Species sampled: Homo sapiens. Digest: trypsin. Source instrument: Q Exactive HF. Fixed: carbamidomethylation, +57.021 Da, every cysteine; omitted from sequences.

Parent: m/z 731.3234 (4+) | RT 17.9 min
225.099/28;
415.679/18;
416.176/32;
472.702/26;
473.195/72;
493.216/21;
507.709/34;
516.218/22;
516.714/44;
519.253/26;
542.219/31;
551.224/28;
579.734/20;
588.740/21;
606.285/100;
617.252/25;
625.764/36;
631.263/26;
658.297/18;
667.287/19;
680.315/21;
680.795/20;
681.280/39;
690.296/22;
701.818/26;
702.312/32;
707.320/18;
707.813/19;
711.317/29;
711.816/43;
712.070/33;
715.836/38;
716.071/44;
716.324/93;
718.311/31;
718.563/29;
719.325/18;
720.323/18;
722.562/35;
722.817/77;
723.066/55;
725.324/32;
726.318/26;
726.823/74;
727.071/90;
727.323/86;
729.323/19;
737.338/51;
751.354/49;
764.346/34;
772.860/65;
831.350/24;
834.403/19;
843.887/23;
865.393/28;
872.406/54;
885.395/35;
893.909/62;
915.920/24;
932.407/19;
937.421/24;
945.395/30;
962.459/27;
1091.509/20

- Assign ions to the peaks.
  * 225.10 = int. SH
* 415.68 = b_8-H2O²⁺
* 416.18 = b_8-NH3²⁺
* 472.70 = b_9-H2O²⁺
* 473.20 = b_9-NH3²⁺
* 493.22 = b_5-H2O
* 516.22 = b_10-H2O²⁺
* 516.71 = b_10-NH3²⁺
* 519.25 = y_5
* 588.74 = b_12-NH3²⁺
* 606.29 = y_6
* 617.25 = b_13-NH3²⁺
* 625.76 = b_13²⁺
* 631.26 = b_6-NH3
* 658.30 = y_12²⁺
* 680.80 = b_14-H2O²⁺
* 681.28 = b_14-NH3²⁺
* 701.82 = y_13²⁺
* 719.33 = b_7
* 726.82 = p-H2O⁴⁺
* 727.07 = p-NH3⁴⁺
* 727.32 = p-NH3⁴⁺+i
* 737.34 = y_14²⁺
* 764.35 = y_15-NH3²⁺
* 772.86 = y_15²⁺
* 831.35 = b_8-NH3
* 834.40 = y_8
* 865.39 = y_17²⁺
* 885.40 = y_18-NH3²⁺
* 893.91 = y_18²⁺
* 937.42 = y_19²⁺
* 945.40 = b_9-NH3
* 962.46 = y_9
* 1091.51 = y_10

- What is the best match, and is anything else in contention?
  #1 QSGTHHAENSSGGQAASSHEQAR(cit)SSAGER (85%)
#2 QSGTHHAENSSGGQAASSHEQ(deam)ARSSAGER (5%)
Same sequence; the site is what is uncertain.

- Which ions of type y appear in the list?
  y5, y6, y8, y9, y10, y12, y13, y14, y15, y17, y18 and y19.